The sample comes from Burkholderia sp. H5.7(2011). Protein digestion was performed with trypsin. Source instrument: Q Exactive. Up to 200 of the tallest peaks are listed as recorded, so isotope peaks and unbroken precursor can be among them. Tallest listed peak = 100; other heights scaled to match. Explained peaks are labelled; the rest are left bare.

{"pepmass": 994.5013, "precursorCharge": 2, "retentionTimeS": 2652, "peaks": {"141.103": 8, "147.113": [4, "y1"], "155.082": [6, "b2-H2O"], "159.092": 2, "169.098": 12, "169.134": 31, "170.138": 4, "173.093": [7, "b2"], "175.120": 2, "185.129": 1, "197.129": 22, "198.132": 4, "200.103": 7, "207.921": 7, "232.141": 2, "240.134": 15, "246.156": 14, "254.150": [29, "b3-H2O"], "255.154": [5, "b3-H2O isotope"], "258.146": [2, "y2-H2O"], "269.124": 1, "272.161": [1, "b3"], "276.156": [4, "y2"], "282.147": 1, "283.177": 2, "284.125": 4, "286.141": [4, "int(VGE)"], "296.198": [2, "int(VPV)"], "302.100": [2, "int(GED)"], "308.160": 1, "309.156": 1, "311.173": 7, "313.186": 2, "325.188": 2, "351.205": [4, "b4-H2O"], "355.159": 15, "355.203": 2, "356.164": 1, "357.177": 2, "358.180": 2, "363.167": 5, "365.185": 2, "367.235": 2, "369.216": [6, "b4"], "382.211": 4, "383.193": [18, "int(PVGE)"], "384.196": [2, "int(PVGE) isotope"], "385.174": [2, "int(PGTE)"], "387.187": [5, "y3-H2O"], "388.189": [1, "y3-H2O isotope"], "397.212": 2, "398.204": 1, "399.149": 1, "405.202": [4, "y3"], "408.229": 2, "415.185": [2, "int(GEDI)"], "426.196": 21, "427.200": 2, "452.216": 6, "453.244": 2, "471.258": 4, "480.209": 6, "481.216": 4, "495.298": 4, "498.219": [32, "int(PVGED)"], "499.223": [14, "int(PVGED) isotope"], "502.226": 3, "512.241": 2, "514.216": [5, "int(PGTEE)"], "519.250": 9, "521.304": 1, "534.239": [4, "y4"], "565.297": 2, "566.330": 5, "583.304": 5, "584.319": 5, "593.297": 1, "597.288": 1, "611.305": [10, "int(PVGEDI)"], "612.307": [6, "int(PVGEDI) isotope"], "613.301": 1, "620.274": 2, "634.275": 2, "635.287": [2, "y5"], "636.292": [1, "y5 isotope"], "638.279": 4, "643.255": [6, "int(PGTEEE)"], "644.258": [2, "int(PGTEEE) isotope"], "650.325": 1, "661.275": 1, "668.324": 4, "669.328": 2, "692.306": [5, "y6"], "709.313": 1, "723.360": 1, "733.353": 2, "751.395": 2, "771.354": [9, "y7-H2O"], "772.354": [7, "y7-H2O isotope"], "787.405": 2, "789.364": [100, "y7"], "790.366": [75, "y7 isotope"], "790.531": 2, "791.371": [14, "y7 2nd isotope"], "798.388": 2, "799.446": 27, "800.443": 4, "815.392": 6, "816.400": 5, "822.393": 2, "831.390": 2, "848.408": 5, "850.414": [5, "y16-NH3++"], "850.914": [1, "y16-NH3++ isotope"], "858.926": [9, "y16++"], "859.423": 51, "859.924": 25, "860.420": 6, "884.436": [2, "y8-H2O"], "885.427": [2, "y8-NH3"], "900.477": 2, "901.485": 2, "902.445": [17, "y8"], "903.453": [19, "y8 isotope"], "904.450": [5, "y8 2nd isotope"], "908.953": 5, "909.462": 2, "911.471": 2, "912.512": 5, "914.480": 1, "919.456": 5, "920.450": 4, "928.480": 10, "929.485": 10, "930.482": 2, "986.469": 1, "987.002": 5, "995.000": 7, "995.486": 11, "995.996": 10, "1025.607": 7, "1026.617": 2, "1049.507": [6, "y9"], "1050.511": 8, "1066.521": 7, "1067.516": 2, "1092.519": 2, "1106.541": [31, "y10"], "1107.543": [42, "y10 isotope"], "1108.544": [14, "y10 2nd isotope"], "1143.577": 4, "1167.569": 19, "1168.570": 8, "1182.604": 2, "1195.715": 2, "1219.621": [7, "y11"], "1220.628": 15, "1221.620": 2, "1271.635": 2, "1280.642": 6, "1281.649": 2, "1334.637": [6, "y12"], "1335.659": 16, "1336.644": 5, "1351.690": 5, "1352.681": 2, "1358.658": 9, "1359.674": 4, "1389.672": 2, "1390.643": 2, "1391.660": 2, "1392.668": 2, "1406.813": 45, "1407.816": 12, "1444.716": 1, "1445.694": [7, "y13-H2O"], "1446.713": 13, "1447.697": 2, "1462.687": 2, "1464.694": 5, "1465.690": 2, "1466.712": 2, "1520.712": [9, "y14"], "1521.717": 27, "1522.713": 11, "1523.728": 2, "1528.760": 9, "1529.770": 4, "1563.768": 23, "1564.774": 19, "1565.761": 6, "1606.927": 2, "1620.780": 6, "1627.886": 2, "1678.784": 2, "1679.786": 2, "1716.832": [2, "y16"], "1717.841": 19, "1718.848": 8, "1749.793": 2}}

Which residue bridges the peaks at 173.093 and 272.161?
That is a gap of 99.068, so it matches valine (V) (residue mass 99.068).

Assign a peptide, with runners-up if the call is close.
1) ATVPVGEDIGFLPGTEEEK, 99%

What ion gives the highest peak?
Identity of m/z 789.364: y7 - the last 7 residues (PGTEEEK), charge 1+.

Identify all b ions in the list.
b2, b3 and b4.

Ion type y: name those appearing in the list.
y1, y2, y3, y4, y5, y6, y7, y8, y9, y10, y11, y12, y14 and y16.

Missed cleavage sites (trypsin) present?
The peptide contains none.